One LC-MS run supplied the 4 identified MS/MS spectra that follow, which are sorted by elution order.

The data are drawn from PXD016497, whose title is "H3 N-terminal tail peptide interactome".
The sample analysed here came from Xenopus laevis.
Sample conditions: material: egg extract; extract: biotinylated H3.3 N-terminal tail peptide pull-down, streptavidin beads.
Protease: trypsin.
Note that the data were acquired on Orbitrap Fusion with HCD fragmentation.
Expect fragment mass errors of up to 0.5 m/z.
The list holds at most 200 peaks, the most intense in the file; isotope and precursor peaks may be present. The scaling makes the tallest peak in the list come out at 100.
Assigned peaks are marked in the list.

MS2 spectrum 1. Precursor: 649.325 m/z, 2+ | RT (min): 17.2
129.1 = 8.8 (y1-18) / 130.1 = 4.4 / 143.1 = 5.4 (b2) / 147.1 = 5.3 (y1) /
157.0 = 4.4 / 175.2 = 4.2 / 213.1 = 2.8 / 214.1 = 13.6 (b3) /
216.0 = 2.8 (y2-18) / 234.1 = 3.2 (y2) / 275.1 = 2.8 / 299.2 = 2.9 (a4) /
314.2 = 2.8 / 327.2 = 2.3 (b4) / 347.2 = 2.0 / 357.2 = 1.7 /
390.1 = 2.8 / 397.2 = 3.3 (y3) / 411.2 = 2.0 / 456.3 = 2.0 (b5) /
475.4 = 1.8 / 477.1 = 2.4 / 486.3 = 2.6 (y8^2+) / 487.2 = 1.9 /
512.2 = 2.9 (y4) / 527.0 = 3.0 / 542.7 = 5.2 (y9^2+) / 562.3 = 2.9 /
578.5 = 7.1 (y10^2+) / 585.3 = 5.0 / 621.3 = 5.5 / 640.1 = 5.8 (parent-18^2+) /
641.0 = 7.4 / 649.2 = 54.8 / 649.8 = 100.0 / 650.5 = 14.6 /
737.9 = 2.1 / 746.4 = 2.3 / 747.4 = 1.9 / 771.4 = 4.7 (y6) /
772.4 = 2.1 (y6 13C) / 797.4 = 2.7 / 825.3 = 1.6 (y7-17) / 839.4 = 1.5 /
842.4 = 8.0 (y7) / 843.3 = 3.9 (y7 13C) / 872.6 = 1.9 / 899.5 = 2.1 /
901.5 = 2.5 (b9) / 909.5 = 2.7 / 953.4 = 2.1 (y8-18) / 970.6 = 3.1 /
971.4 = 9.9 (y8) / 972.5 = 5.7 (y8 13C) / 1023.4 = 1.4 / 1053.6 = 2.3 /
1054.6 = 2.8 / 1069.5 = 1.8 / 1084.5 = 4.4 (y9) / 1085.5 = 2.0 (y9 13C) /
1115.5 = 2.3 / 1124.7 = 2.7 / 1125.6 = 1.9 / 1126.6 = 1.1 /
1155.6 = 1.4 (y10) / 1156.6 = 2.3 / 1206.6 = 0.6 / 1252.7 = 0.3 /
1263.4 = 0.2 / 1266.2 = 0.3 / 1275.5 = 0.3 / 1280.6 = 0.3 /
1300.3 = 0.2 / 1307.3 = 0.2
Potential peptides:
  AAALEAMKDYSK (prob. 0.99)
Theoretical neutral mass: 1296.6384 Da

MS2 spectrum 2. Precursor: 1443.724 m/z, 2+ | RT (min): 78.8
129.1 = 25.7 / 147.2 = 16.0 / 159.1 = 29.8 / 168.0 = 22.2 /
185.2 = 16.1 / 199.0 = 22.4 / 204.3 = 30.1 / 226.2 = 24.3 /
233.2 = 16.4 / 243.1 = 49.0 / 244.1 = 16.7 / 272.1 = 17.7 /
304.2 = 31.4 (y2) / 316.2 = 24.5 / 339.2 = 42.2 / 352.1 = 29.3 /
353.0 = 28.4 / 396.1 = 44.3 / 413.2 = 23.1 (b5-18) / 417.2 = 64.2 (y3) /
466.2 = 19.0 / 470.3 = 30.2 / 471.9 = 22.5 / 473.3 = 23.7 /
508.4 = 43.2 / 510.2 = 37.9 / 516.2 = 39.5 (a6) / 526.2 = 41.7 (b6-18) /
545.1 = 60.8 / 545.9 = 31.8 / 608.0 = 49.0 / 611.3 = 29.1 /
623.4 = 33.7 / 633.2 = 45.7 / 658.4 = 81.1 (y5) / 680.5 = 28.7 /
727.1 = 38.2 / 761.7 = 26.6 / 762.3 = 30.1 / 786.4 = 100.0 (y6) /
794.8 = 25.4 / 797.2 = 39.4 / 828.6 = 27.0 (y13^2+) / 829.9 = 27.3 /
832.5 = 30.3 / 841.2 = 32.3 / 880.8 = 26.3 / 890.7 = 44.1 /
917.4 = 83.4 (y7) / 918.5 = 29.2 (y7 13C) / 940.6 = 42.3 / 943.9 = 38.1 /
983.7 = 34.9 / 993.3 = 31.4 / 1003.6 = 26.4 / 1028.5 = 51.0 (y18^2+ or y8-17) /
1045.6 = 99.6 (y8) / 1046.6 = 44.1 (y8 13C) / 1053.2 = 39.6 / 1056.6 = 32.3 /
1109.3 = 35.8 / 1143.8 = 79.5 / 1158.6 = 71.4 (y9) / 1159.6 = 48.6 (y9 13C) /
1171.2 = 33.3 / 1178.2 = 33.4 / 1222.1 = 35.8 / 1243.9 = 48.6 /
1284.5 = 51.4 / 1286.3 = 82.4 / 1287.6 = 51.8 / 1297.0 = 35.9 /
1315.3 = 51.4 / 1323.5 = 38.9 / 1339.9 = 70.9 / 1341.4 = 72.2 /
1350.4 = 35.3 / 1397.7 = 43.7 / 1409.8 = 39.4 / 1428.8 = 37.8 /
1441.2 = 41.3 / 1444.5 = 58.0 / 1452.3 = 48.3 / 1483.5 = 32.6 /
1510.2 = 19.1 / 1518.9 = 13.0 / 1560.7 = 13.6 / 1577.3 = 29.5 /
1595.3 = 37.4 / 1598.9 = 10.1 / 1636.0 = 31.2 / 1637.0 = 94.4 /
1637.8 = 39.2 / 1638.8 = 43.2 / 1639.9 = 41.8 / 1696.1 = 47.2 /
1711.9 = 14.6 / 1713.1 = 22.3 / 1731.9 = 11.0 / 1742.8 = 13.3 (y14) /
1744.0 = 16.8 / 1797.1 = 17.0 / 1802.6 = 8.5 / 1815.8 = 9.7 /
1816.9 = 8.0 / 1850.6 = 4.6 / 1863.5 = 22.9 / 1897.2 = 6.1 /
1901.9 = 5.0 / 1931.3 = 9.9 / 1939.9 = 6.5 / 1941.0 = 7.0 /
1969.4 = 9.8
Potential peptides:
  STGGQLNSSGPSASQLQQLQMQLQLER (prob. 0.90)
Theoretical neutral mass: 2885.4301 Da

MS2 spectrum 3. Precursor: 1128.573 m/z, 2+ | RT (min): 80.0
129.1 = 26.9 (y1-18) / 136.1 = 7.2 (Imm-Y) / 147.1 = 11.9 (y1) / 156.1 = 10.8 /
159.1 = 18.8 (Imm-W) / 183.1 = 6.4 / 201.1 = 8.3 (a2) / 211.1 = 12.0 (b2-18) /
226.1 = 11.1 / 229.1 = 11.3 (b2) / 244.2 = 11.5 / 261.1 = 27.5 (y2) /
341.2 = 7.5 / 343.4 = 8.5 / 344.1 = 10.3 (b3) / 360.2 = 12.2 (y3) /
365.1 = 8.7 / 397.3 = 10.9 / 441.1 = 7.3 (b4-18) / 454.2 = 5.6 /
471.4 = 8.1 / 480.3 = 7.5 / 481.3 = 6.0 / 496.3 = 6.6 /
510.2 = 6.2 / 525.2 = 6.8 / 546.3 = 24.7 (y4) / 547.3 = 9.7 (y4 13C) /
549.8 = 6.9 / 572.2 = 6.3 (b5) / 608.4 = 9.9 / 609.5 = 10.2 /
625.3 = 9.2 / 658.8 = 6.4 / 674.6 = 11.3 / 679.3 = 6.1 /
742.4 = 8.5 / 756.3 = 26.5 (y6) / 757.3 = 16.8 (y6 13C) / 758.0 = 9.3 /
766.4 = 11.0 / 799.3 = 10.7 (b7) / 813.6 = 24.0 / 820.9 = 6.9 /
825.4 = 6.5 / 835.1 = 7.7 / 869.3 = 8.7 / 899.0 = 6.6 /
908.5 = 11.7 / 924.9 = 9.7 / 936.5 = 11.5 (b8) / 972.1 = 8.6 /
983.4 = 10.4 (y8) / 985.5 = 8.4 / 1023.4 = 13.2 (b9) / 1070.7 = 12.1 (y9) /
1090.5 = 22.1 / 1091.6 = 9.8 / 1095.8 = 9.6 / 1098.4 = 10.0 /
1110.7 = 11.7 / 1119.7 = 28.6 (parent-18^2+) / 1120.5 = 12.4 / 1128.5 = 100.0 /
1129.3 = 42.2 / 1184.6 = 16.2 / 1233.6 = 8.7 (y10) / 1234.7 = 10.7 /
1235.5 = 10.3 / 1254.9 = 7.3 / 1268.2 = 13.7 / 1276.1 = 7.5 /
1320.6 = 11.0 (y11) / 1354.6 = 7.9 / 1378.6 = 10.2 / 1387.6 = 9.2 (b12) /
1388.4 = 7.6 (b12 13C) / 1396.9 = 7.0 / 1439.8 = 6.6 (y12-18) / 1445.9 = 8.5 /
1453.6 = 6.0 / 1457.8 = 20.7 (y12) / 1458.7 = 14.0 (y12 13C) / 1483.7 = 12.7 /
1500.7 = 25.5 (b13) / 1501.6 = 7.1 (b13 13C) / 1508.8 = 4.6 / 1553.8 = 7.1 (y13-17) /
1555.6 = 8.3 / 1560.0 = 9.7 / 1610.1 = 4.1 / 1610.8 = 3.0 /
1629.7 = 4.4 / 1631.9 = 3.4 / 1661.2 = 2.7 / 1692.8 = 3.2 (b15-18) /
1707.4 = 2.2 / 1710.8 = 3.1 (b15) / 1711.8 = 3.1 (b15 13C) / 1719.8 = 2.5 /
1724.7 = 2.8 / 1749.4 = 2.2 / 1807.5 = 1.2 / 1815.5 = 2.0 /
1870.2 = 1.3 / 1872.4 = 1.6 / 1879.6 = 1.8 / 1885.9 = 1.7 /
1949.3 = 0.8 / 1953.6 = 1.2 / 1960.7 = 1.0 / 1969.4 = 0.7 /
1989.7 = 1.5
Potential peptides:
  EVDDLNLHSYSNLPIWVNK (prob. 0.99)
Theoretical neutral mass: 2255.1222 Da

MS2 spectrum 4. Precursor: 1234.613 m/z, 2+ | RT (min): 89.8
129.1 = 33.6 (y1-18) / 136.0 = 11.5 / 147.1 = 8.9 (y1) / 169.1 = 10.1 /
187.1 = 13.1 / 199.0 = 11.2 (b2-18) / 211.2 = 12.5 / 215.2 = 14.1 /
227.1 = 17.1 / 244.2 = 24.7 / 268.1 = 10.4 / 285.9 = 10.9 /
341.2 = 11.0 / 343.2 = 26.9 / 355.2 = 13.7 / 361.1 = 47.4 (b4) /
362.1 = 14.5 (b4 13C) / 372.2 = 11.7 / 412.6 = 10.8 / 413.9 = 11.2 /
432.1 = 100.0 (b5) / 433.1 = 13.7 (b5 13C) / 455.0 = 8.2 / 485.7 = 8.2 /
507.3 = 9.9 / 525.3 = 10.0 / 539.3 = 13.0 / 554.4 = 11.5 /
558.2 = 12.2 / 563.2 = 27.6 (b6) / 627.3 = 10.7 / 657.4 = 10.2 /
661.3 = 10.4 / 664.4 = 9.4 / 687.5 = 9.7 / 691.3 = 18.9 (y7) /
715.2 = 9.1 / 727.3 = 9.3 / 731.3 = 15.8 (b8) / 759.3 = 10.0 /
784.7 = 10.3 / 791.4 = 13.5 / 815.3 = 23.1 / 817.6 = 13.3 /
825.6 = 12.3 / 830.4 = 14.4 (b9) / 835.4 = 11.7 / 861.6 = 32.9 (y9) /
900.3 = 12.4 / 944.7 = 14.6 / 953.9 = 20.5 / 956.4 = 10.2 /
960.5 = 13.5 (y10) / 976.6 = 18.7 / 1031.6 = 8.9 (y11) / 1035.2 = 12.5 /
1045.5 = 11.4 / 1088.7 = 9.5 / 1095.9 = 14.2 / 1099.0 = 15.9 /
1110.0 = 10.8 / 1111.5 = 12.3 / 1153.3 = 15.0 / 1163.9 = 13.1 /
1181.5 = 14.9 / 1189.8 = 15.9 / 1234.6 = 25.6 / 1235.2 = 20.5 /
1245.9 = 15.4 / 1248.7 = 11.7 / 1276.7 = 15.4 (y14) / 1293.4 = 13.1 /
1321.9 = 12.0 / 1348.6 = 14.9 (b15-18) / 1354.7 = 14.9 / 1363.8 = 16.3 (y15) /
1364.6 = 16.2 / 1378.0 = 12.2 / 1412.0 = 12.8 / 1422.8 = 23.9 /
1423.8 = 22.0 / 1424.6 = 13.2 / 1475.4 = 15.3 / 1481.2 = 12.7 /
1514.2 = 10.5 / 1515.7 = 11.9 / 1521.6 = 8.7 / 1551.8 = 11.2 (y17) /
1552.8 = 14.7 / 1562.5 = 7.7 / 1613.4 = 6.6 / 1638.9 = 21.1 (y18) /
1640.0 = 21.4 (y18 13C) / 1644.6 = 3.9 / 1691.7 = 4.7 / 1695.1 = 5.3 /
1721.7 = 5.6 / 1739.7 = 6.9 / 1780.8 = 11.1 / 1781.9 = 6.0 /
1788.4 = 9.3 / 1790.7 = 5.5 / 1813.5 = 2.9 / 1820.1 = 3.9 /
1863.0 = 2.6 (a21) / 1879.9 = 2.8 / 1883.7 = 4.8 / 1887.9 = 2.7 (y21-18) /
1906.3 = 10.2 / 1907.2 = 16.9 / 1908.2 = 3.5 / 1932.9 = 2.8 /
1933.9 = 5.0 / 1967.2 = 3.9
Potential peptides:
  [+42.0106]-SSSGAMPAVSSTSSSAAVGILSATTAK (prob. 0.99)
Theoretical neutral mass: 2467.2112 Da